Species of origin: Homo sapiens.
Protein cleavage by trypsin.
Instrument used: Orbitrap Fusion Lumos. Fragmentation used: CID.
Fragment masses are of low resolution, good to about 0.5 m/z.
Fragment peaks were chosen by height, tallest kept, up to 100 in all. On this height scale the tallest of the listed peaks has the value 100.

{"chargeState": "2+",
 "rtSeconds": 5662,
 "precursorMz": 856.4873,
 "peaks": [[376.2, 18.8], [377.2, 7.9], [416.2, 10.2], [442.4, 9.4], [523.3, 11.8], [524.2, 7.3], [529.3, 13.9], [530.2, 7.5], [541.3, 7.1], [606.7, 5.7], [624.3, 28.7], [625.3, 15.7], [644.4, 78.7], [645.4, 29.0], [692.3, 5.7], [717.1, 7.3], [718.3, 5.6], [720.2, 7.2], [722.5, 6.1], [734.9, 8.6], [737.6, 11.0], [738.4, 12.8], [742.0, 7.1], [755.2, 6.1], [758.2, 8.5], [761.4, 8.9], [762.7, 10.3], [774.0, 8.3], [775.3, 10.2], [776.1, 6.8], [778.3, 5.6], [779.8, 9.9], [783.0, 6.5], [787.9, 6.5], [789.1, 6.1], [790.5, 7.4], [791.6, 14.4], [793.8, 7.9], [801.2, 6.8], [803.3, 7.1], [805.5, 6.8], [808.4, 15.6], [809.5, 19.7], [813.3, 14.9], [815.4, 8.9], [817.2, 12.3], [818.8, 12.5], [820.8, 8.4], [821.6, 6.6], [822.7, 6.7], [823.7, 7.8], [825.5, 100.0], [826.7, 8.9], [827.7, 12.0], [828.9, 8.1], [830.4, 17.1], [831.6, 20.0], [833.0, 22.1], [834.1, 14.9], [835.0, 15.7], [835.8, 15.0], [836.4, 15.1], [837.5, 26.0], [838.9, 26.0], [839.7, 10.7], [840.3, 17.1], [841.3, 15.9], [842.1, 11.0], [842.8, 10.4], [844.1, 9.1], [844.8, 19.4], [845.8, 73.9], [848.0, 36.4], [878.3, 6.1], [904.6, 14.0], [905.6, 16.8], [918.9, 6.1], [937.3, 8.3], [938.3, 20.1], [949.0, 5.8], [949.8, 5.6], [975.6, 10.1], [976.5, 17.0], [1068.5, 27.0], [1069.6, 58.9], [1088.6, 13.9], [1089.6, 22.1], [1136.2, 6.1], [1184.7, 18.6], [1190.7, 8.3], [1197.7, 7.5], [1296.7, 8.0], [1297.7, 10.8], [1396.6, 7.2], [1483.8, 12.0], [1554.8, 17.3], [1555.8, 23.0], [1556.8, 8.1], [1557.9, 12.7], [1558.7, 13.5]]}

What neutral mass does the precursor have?
A neutral mass of 1710.960 Da follows from (m/z − 1.00728) × 2.

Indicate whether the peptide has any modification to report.
Yes, it is modified: a TMT 6/10/11-plex tag on the N-terminus and a TMT 6/10/11-plex tag on K11.

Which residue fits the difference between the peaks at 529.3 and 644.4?
Measured gap 115.1 versus residue mass 115.0: a match to aspartate (D).

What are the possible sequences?
[+229.1629]-SVLDMEAITFK[+229.1629]
Confidence in the match: confident

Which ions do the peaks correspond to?
- y1+, 376.2
- b2+, 416.2
- y2+, 523.3
- b3+, 529.3
- y3+, 624.3
- b4+, 644.4
- b4+ isotope, 645.4
- y4+, 737.6
- b5+, 775.3
- y5-H2O+, 790.5
- y5+, 808.4
- b6+, 904.6
- b7+, 975.6
- y7+, 1068.5
- b8+, 1088.6
- y9+, 1296.7

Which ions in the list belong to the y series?
y1, y2, y3, y4, y5, y7 and y9.

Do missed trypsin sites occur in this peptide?
None.

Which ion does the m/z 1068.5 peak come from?
mz=1068.5; ion=y7+; description=the last 7 residues (MEAITFK), charge 1+

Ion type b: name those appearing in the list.
b2, b3, b4, b5, b6, b7 and b8.